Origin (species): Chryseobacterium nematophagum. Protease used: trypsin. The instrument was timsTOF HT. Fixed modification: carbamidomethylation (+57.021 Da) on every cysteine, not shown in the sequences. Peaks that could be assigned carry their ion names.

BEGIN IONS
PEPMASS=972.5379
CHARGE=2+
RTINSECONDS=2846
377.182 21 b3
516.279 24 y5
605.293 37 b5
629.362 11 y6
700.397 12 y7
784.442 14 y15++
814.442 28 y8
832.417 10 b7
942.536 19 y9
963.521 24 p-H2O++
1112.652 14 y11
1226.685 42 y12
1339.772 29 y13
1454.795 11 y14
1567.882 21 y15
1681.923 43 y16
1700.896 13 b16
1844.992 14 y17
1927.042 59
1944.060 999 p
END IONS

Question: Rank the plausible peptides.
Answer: VYNLDINGLKNALSNAPK (confidence 99%)

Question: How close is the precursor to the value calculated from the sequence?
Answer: The mass error is +7.0 ppm, as the calculated m/z is 972.5311.

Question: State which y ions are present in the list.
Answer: y5, y6, y7, y8, y9, y11, y12, y13, y14, y15, y16 and y17.

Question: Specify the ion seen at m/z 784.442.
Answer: For m/z 784.442, the assignment is y15++: the last 15 residues (LDINGLKNALSNAPK), charge 2+.

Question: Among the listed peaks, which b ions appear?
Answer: b3, b5, b7 and b16.